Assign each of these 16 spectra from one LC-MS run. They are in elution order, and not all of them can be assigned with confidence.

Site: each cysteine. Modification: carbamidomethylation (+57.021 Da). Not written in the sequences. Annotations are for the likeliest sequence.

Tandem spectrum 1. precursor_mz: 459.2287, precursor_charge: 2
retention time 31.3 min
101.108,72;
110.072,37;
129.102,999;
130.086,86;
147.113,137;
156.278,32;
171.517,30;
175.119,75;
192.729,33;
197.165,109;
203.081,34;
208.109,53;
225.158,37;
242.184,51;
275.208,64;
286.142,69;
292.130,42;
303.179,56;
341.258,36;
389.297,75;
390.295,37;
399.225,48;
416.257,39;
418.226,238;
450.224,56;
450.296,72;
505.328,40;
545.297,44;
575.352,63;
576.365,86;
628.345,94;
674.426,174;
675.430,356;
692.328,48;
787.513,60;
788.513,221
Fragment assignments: 175.119 y(1); 303.179 y(2); 416.257 y(3); 545.297 y(4); 692.328 y(5); 399.225 y(3)-NH3; 208.109 b(2)-H2O; 450.224 parent-H2O++
Sequences that fit:
1. QPM[+15.9949]ELQR (fairly confident, 90%)
Protein match: MIOREX complex component 3 (MRX3, P38172) | Measured neutral mass: 916.443 Da

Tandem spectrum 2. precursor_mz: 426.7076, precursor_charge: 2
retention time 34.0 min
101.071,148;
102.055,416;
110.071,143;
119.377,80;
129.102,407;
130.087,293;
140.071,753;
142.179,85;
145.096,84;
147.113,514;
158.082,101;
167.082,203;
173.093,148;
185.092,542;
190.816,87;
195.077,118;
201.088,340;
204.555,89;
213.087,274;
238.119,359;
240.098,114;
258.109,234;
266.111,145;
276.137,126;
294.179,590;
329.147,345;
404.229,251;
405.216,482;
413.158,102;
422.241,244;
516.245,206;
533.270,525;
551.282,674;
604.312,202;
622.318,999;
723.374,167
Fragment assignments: 147.113 y(1); 294.179 y(2); 422.241 y(3); 551.282 y(4); 622.318 y(5); 723.374 y(6); 129.102 y(1)-H2O; 130.087 y(1)-NH3; 404.229 y(3)-H2O; 405.216 y(3)-NH3; 533.270 y(4)-H2O; 604.312 y(5)-H2O; 213.087 b(2)-H2O; 102.055 a(1); 145.096 internal-TA-CO; 173.093 internal-TA; 201.088 internal-AE; 240.098 internal-EQ-H2O; 258.109 internal-EQ; 276.137 internal-QF; 329.147 internal-AEQ; 101.071 immonium Q
Sequences that fit:
1. ETAEQFK (confident, 99%)
Protein match: Fatty acid synthase subunit alpha (FAS2, P19097) | Measured neutral mass: 851.401 Da

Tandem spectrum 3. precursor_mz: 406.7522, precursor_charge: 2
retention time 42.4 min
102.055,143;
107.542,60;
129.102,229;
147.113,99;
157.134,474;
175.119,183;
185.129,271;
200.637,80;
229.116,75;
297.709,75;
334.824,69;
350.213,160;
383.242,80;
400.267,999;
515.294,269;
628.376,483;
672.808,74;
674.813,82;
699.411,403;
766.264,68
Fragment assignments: 175.119 y(1); 400.267 y(3); 515.294 y(4); 628.376 y(5); 699.411 y(6); 350.213 y(6)++; 185.129 b(2); 383.242 y(3)-NH3; 157.134 a(2); 229.116 internal-ID
Sequences that fit:
1. LAIDPKR (confident, 99%)
Protein match: D-lactate dehydrogenase [cytochrome] 1, mitochondrial (DLD1, P32891) | Measured neutral mass: 811.490 Da

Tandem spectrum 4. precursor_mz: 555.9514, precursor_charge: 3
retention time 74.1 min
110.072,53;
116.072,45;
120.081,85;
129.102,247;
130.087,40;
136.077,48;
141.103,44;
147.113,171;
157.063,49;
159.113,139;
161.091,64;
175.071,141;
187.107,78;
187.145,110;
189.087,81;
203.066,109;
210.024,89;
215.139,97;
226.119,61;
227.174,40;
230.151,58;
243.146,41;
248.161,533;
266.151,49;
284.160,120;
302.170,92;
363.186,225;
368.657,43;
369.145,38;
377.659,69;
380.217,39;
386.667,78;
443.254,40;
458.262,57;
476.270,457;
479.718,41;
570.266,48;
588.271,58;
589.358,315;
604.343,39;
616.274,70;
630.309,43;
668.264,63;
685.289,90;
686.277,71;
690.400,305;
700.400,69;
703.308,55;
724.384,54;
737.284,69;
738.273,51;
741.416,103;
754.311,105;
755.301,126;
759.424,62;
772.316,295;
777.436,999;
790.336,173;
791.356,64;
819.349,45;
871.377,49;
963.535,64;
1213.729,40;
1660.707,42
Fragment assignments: 147.113 y(1); 248.161 y(2); 363.186 y(3); 476.270 y(4); 589.358 y(5); 690.400 y(6); 777.436 y(7); 963.535 y(9); 203.066 b(2); 616.274 b(6); 703.308 b(7); 790.336 b(8); 129.102 y(1)-H2O; 130.087 y(1)-NH3; 230.151 y(2)-H2O; 116.072 y(2)-NH3++; 458.262 y(4)-H2O; 759.424 y(7)-H2O; 380.217 y(7)-H2O++; 685.289 b(7)-H2O; 686.277 b(7)-NH3; 772.316 b(8)-H2O; 386.667 b(8)-H2O++; 871.377 b(9)-H2O; 479.718 b(10)-H2O++; 175.071 a(2); 588.271 a(6); 159.113 internal-SV-CO; 161.091 internal-ST-CO; 187.107 internal-SV; 187.145 internal-TI-CO; 189.087 internal-ST; 215.139 internal-TI; 227.174 internal-IL; 243.146 internal-NK; 284.160 internal-STI-H2O; 302.170 internal-STI; 443.254 internal-TILD
Sequences that fit:
1. DSNKNGSSVSTILDTK (fairly confident, 90%)
Protein match: MICOS complex subunit MIC10 (MIC10, Q96VH5) | Measured neutral mass: 1664.832 Da

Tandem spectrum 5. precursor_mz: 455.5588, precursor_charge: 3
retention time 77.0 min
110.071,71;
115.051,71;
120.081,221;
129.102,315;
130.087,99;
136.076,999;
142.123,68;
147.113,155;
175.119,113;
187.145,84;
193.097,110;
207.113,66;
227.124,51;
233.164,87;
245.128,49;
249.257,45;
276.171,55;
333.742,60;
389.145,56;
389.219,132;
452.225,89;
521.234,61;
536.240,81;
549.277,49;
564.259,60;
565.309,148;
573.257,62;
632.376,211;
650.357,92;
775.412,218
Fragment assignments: no assignments
Sequences that fit: unknown
Measured neutral mass: 1363.655 Da

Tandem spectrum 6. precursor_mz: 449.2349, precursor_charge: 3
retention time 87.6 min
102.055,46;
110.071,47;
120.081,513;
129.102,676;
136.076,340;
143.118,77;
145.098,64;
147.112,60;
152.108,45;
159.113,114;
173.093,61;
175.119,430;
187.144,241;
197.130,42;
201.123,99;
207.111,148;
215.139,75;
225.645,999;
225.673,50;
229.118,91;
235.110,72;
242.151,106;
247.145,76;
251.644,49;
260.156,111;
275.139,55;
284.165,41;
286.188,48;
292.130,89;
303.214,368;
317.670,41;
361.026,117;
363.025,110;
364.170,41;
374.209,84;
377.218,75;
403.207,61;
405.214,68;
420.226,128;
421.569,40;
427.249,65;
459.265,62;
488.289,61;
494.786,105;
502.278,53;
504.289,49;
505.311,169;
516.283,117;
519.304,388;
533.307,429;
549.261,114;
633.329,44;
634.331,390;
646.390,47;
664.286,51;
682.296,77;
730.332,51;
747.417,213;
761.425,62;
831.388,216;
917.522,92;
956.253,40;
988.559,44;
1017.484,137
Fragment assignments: no assignments
Sequences that fit: unidentified
Measured neutral mass: 1344.683 Da

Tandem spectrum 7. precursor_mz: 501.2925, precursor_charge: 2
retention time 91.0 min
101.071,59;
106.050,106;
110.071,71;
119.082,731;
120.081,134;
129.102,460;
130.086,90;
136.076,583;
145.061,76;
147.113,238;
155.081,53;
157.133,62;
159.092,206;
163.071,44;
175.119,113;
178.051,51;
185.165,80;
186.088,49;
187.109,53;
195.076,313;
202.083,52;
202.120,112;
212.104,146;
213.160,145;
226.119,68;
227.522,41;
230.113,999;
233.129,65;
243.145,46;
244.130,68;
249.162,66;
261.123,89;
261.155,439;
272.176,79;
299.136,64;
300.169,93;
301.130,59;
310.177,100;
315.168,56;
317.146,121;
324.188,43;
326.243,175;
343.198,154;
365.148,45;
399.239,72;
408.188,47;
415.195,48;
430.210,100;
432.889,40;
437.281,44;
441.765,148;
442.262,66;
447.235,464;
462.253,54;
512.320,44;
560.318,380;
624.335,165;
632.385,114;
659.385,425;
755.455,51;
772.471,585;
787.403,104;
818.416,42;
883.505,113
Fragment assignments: 147.113 y(1); 261.155 y(2); 447.235 y(3); 560.318 y(4); 659.385 y(5); 772.471 y(6); 230.113 b(2); 343.198 b(3); 442.262 b(4); 129.102 y(1)-H2O; 130.086 y(1)-NH3; 243.145 y(2)-H2O; 244.130 y(2)-NH3; 430.210 y(3)-NH3; 883.505 y(7)-NH3; 212.104 b(2)-H2O; 202.120 a(2); 185.165 internal-IV-CO; 213.160 internal-IV; 272.176 internal-LW-CO; 300.169 internal-LW; 301.130 internal-WN; 326.243 internal-IVL; 399.239 internal-VLW; 512.320 internal-IVLW; 101.071 immonium Q; 159.092 immonium W
Sequences that fit:
1. TQIVLWNK (confident, 99%)
Protein match: Small ribosomal subunit protein uS4m (NAM9, P27929) | Measured neutral mass: 1000.570 Da

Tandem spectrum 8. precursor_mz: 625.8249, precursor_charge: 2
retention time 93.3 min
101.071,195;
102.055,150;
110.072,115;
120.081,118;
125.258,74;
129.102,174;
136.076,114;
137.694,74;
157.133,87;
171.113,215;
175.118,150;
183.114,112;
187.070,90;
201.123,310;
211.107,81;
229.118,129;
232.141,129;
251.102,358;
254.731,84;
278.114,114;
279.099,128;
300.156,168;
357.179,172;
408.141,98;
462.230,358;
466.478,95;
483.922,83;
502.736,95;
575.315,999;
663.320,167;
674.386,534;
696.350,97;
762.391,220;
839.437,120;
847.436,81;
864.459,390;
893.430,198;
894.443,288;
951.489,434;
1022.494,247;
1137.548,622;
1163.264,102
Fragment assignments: no assignments
Sequences that fit: no reliable match
Measured neutral mass: 1249.635 Da

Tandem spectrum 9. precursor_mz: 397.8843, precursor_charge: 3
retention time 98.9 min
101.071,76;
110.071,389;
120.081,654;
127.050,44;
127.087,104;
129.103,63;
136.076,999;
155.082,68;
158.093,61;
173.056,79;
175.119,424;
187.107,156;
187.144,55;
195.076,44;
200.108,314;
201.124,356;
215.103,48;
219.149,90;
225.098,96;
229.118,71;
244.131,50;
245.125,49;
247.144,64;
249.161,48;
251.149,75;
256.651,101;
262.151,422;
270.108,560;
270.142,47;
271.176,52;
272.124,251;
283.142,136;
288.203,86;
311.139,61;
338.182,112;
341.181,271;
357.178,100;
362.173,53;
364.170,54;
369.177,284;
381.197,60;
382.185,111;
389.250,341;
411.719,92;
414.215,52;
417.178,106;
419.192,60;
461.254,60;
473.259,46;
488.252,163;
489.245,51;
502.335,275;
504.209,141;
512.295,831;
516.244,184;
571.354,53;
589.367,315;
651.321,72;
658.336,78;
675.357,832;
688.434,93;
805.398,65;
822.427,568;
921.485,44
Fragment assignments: 175.119 y(1); 288.203 y(2); 389.250 y(3); 502.335 y(4); 589.367 y(5); 688.434 y(6); 229.118 b(2); 357.178 b(3); 504.209 b(4); 158.093 y(1)-NH3; 271.176 y(2)-NH3; 571.354 y(5)-H2O; 473.259 y(8)-H2O++; 201.124 a(2); 488.252 internal-LQM[+15.9949]V; 101.071 immonium Q
Sequences that fit:
1. DLQM[+15.9949]VSLTLR (confident, 99%)
Protein match: Prohibitin-1 (PHB1, P40961) | Measured neutral mass: 1190.631 Da

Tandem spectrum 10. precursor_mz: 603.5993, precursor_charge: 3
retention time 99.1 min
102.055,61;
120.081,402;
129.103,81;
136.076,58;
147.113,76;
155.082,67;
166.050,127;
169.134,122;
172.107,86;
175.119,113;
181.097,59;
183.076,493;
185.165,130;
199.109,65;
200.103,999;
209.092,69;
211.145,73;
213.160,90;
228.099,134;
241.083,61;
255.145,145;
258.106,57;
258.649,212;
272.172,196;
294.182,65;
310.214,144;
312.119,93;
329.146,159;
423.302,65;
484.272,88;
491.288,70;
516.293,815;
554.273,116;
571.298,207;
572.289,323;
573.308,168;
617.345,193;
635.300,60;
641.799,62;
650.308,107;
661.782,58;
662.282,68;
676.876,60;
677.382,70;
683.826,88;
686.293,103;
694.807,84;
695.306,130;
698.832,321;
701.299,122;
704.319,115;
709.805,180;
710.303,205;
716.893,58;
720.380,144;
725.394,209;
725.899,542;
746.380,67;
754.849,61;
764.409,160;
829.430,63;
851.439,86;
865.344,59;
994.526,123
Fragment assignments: no assignments
Sequences that fit: not identified
Measured neutral mass: 1807.776 Da

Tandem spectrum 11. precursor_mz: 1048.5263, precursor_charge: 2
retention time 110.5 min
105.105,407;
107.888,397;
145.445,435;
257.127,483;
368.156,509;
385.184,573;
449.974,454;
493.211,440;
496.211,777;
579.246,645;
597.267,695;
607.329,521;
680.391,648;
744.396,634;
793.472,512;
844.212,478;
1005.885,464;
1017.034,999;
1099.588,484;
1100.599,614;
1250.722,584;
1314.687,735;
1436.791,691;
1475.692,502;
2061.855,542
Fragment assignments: 607.329 y(5); 744.396 y(6); 1099.588 y(9); 368.156 b(3); 496.211 b(4); 597.267 b(5); 793.472 y(7)-CH4SO; 579.246 b(5)-H2O; 385.184 internal-QQQ; 1100.599 y(9) M+1
Sequences that fit:
1. [-17.0265]-QQQQTSVDVELLHTM[+15.9949]LAR (fairly confident, 90%)
Protein match: Protein PET122, mitochondrial (PET122, P10355) | Measured neutral mass: 2095.038 Da

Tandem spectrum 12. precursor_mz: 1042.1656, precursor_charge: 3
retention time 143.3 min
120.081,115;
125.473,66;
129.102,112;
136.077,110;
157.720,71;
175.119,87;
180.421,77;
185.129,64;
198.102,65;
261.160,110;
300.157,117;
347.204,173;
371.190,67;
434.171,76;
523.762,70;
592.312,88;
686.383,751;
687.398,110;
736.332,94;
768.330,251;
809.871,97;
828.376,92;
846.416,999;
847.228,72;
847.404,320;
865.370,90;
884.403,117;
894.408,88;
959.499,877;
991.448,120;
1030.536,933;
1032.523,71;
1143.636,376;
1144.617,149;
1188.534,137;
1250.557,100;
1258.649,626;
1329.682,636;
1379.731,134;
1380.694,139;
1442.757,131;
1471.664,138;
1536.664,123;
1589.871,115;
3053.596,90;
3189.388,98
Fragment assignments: 175.119 y(1); 347.204 y(3); 686.383 y(6); 846.416 y(7); 959.499 y(8); 1030.536 y(9); 1258.649 y(11); 1329.682 y(12); 1442.757 y(13); 592.312 b(5); 1188.534 b(11); 768.330 b(14)++; 991.448 b(18)++; 884.403 b(7)-H2O; 1471.664 b(14)-CH4SO; 185.129 internal-LA; 261.160 internal-FL; 300.157 internal-LAD; 371.190 internal-ADIA; 120.081 immonium F; 136.077 immonium Y
Sequences that fit:
1. YKNSVYM[+15.9949]GSAAM[+15.9949]AEFLADIALCPLEATR (fairly confident, 90%)
Protein match: Mitochondrial phosphate carrier protein (MIR1, P23641) | Measured neutral mass: 3123.475 Da

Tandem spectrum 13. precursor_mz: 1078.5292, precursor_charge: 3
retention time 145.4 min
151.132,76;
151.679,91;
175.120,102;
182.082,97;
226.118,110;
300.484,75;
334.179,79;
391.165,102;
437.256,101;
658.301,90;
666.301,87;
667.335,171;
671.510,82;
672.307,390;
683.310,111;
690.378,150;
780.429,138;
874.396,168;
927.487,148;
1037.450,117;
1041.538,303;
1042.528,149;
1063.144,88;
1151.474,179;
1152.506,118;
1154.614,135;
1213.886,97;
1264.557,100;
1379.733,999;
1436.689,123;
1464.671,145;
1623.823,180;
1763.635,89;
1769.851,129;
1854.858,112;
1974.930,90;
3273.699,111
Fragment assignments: no assignments
Sequences that fit: no confident match
Measured neutral mass: 3232.566 Da

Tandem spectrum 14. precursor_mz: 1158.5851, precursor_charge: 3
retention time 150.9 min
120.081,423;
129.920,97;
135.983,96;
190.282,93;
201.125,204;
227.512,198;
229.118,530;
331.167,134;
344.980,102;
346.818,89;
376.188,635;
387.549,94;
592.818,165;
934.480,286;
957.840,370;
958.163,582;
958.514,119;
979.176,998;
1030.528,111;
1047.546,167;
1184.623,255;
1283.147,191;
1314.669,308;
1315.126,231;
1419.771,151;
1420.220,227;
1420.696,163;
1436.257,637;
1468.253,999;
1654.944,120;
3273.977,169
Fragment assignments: 934.480 y(8); 1047.546 y(9); 1184.623 y(10); 592.818 y(10)++; 1314.669 y(24)++; 1468.253 y(27)++; 229.118 b(2); 376.188 b(3); 1030.528 y(9)-NH3; 1436.257 y(27)-CH4SO++; 201.125 a(2); 120.081 immonium F
Sequences that fit:
1. DIFYPPLPENITVESLM[+15.9949]SAGVHLGQSTSLWR (tentative, 60%)
Measured neutral mass: 3472.733 Da

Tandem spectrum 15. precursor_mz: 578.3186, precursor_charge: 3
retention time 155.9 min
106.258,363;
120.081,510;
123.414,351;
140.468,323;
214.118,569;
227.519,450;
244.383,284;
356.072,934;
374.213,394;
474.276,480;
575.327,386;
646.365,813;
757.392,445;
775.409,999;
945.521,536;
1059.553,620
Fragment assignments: 474.276 y(3); 575.327 y(4); 646.365 y(5); 775.409 y(6); 945.521 y(8); 1059.553 y(9); 214.118 b(3); 757.392 y(6)-H2O; 120.081 immonium F
Sequences that fit:
1. GGVLSLFNGLEATIWR (fairly confident, 90%)
Protein match: Mitochondrial 2-oxodicarboxylate carrier 1 (ODC1, Q03028) | Measured neutral mass: 1731.934 Da

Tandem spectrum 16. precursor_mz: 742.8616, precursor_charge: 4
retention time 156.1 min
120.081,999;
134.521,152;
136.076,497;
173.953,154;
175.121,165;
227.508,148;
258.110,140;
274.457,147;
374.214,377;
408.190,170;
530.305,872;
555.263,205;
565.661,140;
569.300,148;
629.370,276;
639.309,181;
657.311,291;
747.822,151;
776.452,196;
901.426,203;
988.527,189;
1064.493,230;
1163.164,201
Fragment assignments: 175.121 y(1); 374.214 y(4); 530.305 y(6); 629.370 y(7); 776.452 y(8); 657.311 b(8); 901.426 b(10); 1064.493 b(11); 639.309 b(8)-H2O; 408.190 internal-PFY; 120.081 immonium F; 136.076 immonium Y
Sequences that fit:
1. ATAGEAGVPFYFVSGSEFVEM[+15.9949]FVGVGAAR (fairly confident, 90%)
Protein match: Mitochondrial inner membrane m-AAA protease component YTA12 (YTA12, P40341) | Measured neutral mass: 2967.417 Da

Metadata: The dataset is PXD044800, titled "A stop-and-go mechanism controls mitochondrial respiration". Species: Saccharomyces cerevisiae. Sample conditions: material: mitochondria. Enzyme: trypsin. Measurements were performed with Orbitrap Exploris 480 as the instrument.